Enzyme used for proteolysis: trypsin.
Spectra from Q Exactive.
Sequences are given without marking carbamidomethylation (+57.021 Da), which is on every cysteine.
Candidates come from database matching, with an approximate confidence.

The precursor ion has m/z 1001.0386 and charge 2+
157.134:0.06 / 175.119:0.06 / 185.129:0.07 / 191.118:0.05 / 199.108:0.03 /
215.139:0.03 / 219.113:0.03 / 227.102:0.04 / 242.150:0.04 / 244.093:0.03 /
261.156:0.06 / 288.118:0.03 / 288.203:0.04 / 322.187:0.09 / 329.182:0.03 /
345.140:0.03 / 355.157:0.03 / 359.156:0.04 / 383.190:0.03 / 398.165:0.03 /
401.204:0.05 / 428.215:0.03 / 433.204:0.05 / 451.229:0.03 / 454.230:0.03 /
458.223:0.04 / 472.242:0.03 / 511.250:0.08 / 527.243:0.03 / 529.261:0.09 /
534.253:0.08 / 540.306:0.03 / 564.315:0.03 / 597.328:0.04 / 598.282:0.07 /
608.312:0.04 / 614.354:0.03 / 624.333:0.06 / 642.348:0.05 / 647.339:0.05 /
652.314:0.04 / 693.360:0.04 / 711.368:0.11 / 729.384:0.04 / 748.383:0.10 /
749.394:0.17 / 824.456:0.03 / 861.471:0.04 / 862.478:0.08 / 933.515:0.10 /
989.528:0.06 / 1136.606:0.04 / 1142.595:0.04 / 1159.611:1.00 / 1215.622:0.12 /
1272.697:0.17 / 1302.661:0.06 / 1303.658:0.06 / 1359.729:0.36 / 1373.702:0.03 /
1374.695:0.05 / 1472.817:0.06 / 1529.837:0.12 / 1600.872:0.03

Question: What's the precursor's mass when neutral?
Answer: (m/z − 1.00728) × 2 = 2000.063 Da.

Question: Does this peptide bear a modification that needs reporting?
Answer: None to report.

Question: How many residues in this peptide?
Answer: Residue count: 19.

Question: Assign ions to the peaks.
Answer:
* 175.119 = y1+
* 322.187 = y2+
* 451.229 = y3+
* 564.315 = y4+
* 749.394 = y6+
* 862.478 = y7+
* 933.515 = y8+
* 1159.611 = y10+
* 1272.697 = y11+
* 1359.729 = y12+
* 1472.817 = y13+
* 1529.837 = y14+
* 1600.872 = y15+
* 185.129 = b2+
* 401.204 = b4+
* 472.242 = b5+
* 529.261 = b6+
* 642.348 = b7+
* 729.384 = b8+
* 1142.595 = y10-NH3+
* 383.190 = b4-H2O+
* 454.230 = b5-H2O+
* 511.250 = b6-H2O+
* 624.333 = b7-H2O+
* 711.368 = b8-H2O+
* 824.456 = b9-H2O+
* 157.134 = a2+
* 614.354 = a7+
* 199.108 = internal-PE-CO
* 215.139 = internal-LT
* 227.102 = internal-PE
* 242.150 = internal-QL
* 244.093 = internal-DAG
* 288.118 = internal-TDA
* 329.182 = internal-AGLS
* 345.140 = internal-TDAG
* 428.215 = internal-GQLE

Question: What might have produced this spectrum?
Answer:
  ALTDAGLSLPEALGQLEFR, 0.99

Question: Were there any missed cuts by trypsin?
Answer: Zero missed sites.